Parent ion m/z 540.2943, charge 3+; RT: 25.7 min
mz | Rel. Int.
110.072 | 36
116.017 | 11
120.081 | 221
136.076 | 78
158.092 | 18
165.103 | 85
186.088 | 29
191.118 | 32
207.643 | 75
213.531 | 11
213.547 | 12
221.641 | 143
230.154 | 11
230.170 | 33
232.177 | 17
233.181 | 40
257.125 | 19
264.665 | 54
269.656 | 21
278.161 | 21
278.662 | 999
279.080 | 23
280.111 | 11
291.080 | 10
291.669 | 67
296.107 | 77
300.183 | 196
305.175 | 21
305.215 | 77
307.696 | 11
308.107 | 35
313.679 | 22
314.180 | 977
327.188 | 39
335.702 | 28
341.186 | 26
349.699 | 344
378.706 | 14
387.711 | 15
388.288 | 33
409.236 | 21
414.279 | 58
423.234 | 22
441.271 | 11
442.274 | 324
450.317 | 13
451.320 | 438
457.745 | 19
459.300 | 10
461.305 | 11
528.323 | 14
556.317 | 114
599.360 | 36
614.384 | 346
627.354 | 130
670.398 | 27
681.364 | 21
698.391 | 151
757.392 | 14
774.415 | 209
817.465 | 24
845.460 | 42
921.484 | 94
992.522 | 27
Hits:
1. (+304.21)-HNAAFC(+57.02)YK(+304.21), firm, 99%
Modifications: a TMTpro tag on the N-terminus, carbamidomethylation on C6 and a TMTpro tag on K8; Calculated mass: 1617.8583 Da; Precursor mass error: +1.7 ppm; Share of listed intensity explained: 84%; Bond coverage: 7 of 7; Organism: Homo sapiens; Precursor neutral mass: 1617.861 Da; Order taken from the database: none
Marked peaks: y1 = 451.320 | y2 = 614.384 | y2^2 = 307.696 | y3 = 774.415 | y3^2 = 387.711 | y4 = 921.484 | y5 = 992.522 | b1 = 442.274 | b1^2 = 221.641 | b2 = 556.317 | b2^2 = 278.662 | b3 = 627.354 | b3^2 = 314.180 | b4 = 698.391 | b4^2 = 349.699 | b5 = 845.460 | b5^2 = 423.234 | y3-NH3 = 757.392 | b2-H2O^2 = 269.656 | b3-H2O^2 = 305.175 | b4-NH3 = 681.364 | b4-NH3^2 = 341.186 | a1 = 414.279 | a2 = 528.323 | a3 = 599.360 | a4 = 670.398 | a5 = 817.465 | internal NA-CO = 158.092 | internal NA = 186.088 | internal NAA = 257.125 | internal FC(+57.02)-CO = 280.111 | internal FC(+57.02) = 308.107 | immonium H = 110.072 | immonium F = 120.081 | immonium Y = 136.076 | cleaved tag = 305.215

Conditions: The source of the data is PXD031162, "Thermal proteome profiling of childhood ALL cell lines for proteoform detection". Sample source (organism): Homo sapiens. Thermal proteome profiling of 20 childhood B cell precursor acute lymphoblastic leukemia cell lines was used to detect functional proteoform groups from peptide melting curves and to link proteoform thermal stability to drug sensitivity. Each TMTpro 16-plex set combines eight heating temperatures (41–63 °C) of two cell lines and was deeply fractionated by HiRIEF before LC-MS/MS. Experimental condition: material: cells; health: childhood B cell precursor acute lymphoblastic leukemia; extract: soluble protein after heat treatment; fraction: 57. The sample was digested using trypsin. For these measurements the instrument was Q Exactive HF and fragmentation was done by HCD.